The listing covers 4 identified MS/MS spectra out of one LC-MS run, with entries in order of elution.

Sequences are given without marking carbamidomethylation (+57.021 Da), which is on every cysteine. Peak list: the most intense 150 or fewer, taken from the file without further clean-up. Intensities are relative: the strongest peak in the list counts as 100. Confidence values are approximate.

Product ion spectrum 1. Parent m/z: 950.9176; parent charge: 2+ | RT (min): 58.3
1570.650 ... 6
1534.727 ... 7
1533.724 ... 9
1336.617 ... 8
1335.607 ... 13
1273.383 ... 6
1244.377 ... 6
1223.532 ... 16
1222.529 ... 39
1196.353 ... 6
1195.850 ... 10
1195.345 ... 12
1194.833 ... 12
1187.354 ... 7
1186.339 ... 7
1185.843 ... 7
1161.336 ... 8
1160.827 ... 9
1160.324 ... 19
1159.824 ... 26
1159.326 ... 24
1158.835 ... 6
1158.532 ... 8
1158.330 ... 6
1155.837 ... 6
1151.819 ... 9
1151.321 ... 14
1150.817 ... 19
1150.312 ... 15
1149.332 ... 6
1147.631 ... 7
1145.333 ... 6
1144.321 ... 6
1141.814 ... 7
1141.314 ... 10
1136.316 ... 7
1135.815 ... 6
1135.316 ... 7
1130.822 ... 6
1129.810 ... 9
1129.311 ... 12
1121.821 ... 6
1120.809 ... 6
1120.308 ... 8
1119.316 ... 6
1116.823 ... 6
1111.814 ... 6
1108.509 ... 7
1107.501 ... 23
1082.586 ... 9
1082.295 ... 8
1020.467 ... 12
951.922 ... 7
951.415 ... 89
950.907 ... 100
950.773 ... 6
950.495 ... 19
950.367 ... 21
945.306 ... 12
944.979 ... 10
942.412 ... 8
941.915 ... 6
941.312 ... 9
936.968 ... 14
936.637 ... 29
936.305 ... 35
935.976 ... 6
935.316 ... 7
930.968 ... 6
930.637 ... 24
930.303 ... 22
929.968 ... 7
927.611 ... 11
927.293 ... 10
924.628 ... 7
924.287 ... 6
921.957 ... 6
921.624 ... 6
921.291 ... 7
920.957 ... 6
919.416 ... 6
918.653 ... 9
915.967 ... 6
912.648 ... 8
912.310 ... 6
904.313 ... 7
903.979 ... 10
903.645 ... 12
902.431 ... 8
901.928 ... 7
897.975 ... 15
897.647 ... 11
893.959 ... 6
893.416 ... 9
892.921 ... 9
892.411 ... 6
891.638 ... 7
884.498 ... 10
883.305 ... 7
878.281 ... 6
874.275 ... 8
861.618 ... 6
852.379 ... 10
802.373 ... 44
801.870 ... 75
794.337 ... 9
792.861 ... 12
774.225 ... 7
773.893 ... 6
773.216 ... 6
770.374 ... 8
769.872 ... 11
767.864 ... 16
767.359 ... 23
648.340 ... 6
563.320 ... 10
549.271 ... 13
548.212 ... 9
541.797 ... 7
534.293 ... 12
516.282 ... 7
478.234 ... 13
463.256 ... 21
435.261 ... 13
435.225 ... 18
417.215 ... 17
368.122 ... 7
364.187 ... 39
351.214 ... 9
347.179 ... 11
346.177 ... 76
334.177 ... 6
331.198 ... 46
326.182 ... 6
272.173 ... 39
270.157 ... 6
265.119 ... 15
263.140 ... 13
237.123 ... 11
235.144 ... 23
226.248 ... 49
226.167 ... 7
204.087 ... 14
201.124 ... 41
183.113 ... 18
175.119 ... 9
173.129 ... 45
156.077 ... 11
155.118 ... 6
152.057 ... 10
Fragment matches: y3 +PSK (331.198), y4 +M[Oxidation] (478.234), y5 +A (549.271), y6 +V (648.340), y8 +DE (892.411), y10 +GA (1020.467), y11 +S (1107.501), y12 +D (1222.529), y13 +L (1335.607), y15 +PT (1533.724), y15++ (767.359), b2 +IS (201.124), b3 +S[Phospho] (368.122), b7 (794.337), b15 (1570.650), y12-CH4SO (1158.532), y16-H3PO4++ (801.870), b2-H2O (183.113), b5-H2O (548.212), a2 (173.129), prec-H3PO4++ (901.928), prec-H2O++ (941.915), y15++ isotope (767.864), y16-H3PO4++ isotope (802.373), prec-H3PO4++ isotope (902.431), prec-H2O++ isotope (942.412), y11 isotope (1108.509), y12 isotope (1223.532), y13 isotope (1336.617), y15 isotope (1534.727)
Proposed peptides: {"ISS[Phospho]PTLDSGADEVAM[Oxidation]PSK": "98%"}
Molecular formula: C75H126N19O34PS; Monoisotopic mass: 1899.8173 Da; Precursor mass error: +1.8 ppm

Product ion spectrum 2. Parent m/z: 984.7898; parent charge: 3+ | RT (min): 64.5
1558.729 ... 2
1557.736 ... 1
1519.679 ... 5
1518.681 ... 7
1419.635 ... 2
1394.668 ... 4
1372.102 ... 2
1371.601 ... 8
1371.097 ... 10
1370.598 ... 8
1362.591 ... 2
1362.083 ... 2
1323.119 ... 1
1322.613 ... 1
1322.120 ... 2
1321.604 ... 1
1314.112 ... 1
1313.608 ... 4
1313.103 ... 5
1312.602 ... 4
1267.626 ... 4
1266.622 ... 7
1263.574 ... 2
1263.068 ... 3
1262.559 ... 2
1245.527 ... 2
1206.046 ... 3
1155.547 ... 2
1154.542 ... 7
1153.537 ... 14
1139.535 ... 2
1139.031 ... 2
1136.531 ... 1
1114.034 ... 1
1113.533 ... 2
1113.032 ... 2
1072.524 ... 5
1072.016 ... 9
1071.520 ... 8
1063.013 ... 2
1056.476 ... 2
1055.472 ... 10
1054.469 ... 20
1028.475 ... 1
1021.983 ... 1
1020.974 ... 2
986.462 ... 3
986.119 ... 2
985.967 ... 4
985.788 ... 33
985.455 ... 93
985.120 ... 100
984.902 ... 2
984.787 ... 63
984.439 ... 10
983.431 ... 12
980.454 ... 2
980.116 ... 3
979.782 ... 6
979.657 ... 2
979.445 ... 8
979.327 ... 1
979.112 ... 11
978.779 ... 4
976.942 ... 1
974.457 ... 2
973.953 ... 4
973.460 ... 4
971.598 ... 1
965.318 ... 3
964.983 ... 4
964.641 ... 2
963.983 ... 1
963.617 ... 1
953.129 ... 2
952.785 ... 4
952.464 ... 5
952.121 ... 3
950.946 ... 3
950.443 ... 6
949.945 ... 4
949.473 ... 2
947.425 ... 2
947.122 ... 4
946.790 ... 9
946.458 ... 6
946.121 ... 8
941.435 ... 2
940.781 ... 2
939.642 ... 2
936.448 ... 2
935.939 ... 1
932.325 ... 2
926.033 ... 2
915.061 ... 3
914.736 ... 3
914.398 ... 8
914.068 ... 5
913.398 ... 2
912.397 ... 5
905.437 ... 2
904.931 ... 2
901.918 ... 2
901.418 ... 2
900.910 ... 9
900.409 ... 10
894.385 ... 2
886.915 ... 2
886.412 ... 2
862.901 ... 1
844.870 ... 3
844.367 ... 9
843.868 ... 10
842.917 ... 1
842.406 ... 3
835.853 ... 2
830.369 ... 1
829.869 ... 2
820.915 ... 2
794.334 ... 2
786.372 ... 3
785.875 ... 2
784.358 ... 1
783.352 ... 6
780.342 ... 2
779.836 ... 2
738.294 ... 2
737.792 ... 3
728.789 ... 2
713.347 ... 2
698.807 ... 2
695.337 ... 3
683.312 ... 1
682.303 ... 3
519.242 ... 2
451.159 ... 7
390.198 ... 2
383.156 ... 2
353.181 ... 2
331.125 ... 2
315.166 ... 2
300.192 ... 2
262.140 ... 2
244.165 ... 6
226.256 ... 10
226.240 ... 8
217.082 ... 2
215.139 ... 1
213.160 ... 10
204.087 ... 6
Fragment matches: y2 +DK (262.140), y3 +Q (390.198), y4 +E (519.242), y5 +Y (682.303), y6 +T (783.352), y7 +E (912.397), y9 +AA (1054.469), y10 +V (1153.537), y11 +I (1266.622), y12 +Q (1394.668), y13 +Y (1557.736), y15++ +HN (904.931), y16++ +H (973.460), y18++ +PV (1071.520), y21++ +NST[Phospho] (1262.559), y23++ +SE (1370.598), y23+++ (914.068), b2 +IV (213.160), b3 +S (300.192), b13++ (779.836), b14++ +Q (843.868), b15++ +I (900.409), b16++ +V (949.945), b18++ +AA (1020.974), y7-H2O (894.385), y18-NH3++ (1063.013), y19-H3PO4++ (1113.032), y23-H3PO4++ (1321.604), y23-NH3++ (1362.083), b7-H3PO4 (713.347), b16-NH3++ (941.435), b17-NH3++ (976.942), prec-H3PO4+++ (952.121), prec-H2O+++ (978.779), prec-NH3+++ (979.112), prec+++ (984.787), internal SE (217.082), internal SEN (331.125), y5 isotope (683.312), b13++ isotope (780.342), y6 isotope (784.358), b14++ isotope (844.367), b14++ 2nd isotope (844.870), b15++ isotope (900.910), b15++ 2nd isotope (901.418), b15++ 3rd isotope (901.918), y15++ isotope (905.437), y7 isotope (913.398), y23+++ isotope (914.398), y23+++ 2nd isotope (914.736), b16++ isotope (950.443), b16++ 2nd isotope (950.946), y16++ isotope (973.953), y16++ 2nd isotope (974.457), prec-NH3+++ isotope (979.445), prec-NH3+++ 2nd isotope (979.782), prec-NH3+++ 3rd isotope (980.116), prec+++ isotope (985.120), prec+++ 2nd isotope (985.455), prec+++ 3rd isotope (985.788), y9 isotope (1055.472), y9 2nd isotope (1056.476), y18++ isotope (1072.016), y18++ 2nd isotope (1072.524), y19-H3PO4++ isotope (1113.533), y19-H3PO4++ 2nd isotope (1114.034), y10 isotope (1154.542), y10 2nd isotope (1155.547), y21++ isotope (1263.068), y21++ 2nd isotope (1263.574), y11 isotope (1267.626), y23-NH3++ isotope (1362.591), y23++ isotope (1371.097), y23++ 2nd isotope (1371.601), y23++ 3rd isotope (1372.102), y13 isotope (1558.729)
Proposed peptides: {"IVSENST[Phospho]PVHHNYQIVAAETYEQDK": "85%", "IVSENS[Phospho]TPVHHNYQIVAAETYEQDK": "5%", "LVSENS[Phospho]TPVHHNYQIVAAETYEQDK": "5%"}
Molecular formula: C125H191N34O47P; Monoisotopic mass: 2951.3338 Da; Precursor mass error: +4.6 ppm

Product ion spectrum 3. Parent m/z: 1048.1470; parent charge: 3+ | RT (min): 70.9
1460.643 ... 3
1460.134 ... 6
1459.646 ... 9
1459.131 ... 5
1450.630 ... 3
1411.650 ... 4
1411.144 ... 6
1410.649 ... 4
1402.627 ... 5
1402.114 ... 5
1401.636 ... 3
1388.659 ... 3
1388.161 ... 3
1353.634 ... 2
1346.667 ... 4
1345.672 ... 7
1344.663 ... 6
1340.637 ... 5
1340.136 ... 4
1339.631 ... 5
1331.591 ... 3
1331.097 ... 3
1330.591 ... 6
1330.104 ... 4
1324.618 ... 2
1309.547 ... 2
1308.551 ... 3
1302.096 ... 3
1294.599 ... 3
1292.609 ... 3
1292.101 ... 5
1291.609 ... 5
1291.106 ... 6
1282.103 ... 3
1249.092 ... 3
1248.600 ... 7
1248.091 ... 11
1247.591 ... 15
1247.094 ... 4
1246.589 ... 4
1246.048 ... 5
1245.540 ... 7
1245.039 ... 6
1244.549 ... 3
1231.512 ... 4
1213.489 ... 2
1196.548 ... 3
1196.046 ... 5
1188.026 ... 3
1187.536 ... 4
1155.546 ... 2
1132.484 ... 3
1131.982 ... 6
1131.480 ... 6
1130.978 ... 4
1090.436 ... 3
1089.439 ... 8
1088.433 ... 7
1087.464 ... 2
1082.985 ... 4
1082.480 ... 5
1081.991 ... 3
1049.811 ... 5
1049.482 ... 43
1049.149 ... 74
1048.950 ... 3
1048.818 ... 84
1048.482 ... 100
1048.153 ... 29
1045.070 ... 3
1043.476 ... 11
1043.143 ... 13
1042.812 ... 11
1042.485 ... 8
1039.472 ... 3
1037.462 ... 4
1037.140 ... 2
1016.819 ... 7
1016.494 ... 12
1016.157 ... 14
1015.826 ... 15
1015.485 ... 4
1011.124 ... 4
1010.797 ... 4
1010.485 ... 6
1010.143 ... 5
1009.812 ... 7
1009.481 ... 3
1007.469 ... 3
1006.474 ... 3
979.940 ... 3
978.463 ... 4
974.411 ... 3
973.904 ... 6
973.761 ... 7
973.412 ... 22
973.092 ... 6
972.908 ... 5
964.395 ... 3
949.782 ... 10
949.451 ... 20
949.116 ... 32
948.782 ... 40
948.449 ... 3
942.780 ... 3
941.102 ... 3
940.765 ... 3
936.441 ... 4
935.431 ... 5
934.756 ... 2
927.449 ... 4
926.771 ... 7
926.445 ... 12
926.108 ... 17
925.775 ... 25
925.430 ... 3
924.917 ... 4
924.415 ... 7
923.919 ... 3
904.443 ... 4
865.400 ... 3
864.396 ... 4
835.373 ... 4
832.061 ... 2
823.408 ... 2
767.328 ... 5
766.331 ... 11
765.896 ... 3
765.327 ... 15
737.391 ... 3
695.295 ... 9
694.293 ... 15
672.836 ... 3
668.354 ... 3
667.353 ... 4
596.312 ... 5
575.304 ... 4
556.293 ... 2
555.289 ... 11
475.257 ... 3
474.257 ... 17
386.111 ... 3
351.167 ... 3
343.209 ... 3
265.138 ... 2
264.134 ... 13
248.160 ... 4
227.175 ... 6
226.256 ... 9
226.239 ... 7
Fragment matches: y5 (555.289), y7 +LS[Phospho] (835.373), y12 (1308.551), y18++ (972.908), y20++ +TQ (1087.464), y21++ +S (1130.978), y22++ +L (1187.536), y23++ +N (1244.549), y27++ (1401.636), y27+++ (934.756), b2 +LL (227.175), b25++ (1294.599), y7-H3PO4 (737.391), y13-H3PO4 (1324.618), y18-H3PO4++ (923.919), y18-NH3++ (964.395), y21-H3PO4++ (1081.991), prec-H3PO4+++ (1015.485), prec-NH3+++ (1042.485), prec+++ (1048.153), y5 isotope (556.293), y18-H3PO4++ isotope (924.415), y18-H3PO4++ 2nd isotope (924.917), prec-NH3+++ isotope (1042.812), prec-NH3+++ 2nd isotope (1043.143), prec-NH3+++ 3rd isotope (1043.476), prec+++ isotope (1048.482), prec+++ 2nd isotope (1048.818), prec+++ 3rd isotope (1049.149), y21++ isotope (1131.480), y21++ 2nd isotope (1131.982), y21++ 3rd isotope (1132.484), y12 isotope (1309.547)
Proposed peptides: {"LLNGSGLNLSTQPSNHSNGEATDLS[Phospho]PSSHK": "90%"}
Molecular formula: C126H205N40O52P; Monoisotopic mass: 3141.4364 Da; Precursor mass error: -5.5 ppm

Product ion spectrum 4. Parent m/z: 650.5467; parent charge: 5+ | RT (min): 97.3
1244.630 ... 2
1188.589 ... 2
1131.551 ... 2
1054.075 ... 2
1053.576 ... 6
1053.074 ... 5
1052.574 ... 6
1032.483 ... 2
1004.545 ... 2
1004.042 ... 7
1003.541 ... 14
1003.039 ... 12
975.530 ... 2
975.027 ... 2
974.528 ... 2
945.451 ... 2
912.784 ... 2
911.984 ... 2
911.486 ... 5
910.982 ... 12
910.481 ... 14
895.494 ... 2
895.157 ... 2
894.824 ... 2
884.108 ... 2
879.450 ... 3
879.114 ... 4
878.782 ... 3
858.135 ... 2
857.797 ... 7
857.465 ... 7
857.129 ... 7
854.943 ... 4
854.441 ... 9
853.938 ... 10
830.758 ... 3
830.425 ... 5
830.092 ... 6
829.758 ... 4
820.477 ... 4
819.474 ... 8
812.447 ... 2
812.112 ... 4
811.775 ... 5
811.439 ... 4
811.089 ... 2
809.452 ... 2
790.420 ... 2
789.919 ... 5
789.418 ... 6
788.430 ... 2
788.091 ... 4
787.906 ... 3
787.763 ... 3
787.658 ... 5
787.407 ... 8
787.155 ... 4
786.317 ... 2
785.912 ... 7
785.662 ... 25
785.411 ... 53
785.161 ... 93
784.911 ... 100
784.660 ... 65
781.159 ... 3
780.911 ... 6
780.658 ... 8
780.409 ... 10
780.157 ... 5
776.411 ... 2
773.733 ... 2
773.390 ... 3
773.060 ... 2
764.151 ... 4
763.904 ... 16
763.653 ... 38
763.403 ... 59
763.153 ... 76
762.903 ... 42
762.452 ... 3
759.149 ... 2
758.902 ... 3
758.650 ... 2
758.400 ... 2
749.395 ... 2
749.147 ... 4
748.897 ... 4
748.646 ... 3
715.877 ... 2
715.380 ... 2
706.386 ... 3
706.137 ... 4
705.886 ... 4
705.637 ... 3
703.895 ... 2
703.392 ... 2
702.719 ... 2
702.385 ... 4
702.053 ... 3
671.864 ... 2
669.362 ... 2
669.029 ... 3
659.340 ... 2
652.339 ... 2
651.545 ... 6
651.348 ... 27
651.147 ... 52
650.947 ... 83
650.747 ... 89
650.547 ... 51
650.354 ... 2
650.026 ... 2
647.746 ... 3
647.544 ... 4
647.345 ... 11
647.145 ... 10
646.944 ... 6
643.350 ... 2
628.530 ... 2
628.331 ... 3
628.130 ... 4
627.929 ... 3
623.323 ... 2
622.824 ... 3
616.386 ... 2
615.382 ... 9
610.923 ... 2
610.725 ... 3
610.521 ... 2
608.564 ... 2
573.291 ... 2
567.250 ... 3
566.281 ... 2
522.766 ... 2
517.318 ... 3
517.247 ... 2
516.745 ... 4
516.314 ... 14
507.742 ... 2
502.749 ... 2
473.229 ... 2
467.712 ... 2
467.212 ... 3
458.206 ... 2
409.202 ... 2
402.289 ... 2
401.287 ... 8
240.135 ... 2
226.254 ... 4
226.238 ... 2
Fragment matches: y3 +LLR (401.287), y4 +D (516.314), y5 +V (615.382), y6 +F (762.452), y7 +G (819.474), y14++ (789.418), y15++ +E (853.938), y16++ +L (910.481), y17++ +K (974.528), y18++ +G (1003.039), y18+++ (669.029), y19++ +V (1052.574), y19+++ (702.053), y22+++ +GTV (787.763), y23+++ +A (811.439), y24+++ +H (857.129), y25+++ +I (894.824), y29^5 (610.521), y30^5 +S (627.929), b6 (567.250), b8++ +IH (409.202), b10 +AG (945.451), b10++ (473.229), b12++ +TV (573.291), b13 +V (1244.630), b13++ (622.824), b15++ +GK (715.380), b23+++ (773.060), b25+++ +LG (829.758), b26+++ +F (878.782), y14-H2O++ (780.409), b3-H2O (240.135), b16-NH3++ (763.403), prec-H2O^5 (646.944), prec-NH3^5 (647.145), prec^5 (650.547), y3 isotope (402.289), y4 isotope (517.318), y29^5 isotope (610.725), y29^5 2nd isotope (610.923), y5 isotope (616.386), b13++ isotope (623.323), y30^5 isotope (628.130), y30^5 2nd isotope (628.331), y30^5 3rd isotope (628.530), prec-NH3^5 isotope (647.345), prec-NH3^5 2nd isotope (647.544), prec-NH3^5 3rd isotope (647.746), prec^5 isotope (650.747), prec^5 2nd isotope (650.947), prec^5 3rd isotope (651.147), y18+++ isotope (669.362), y19+++ isotope (702.385), y19+++ 2nd isotope (702.719), b15++ isotope (715.877), b16-NH3++ isotope (763.904), b23+++ isotope (773.390), y14-H2O++ isotope (780.911), y22+++ isotope (788.091), y22+++ 2nd isotope (788.430), y14++ isotope (789.919), y14++ 2nd isotope (790.420), y23+++ isotope (811.775), y23+++ 2nd isotope (812.112), y23+++ 3rd isotope (812.447), y7 isotope (820.477), b25+++ isotope (830.092), b25+++ 2nd isotope (830.425), b25+++ 3rd isotope (830.758), y15++ isotope (854.441), y15++ 2nd isotope (854.943), y24+++ isotope (857.465), y24+++ 2nd isotope (857.797), y24+++ 3rd isotope (858.135), b26+++ isotope (879.114), b26+++ 2nd isotope (879.450), y25+++ isotope (895.157), y25+++ 2nd isotope (895.494), y16++ isotope (910.982), y16++ 2nd isotope (911.486), y16++ 3rd isotope (911.984), y17++ isotope (975.027), y17++ 2nd isotope (975.530), y18++ isotope (1003.541), y18++ 2nd isotope (1004.042), y18++ 3rd isotope (1004.545), y19++ isotope (1053.074), y19++ 2nd isotope (1053.576), y19++ 3rd isotope (1054.075)
Proposed peptides: {"LSGGDHIHAGTVVGKLEGDRESTLGFVDLLR": "99%"}
Molecular formula: C141H230N42O46; Monoisotopic mass: 3247.6949 Da; Precursor mass error: +0.7 ppm

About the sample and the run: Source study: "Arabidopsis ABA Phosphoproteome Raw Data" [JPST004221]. Derived from Arabidopsis thaliana. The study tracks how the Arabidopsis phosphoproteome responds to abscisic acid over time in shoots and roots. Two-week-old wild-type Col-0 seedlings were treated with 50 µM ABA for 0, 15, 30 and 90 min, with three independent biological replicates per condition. Sample conditions: strain: Col-0; genotype: wild type; material: shoot; treatment: abscisic acid (ABA); dose: 50 µM; time: 90 min; extract: phosphopeptide enrichment (HAMMOC). Digested with trypsin. These are HCD spectra acquired on Q Exactive.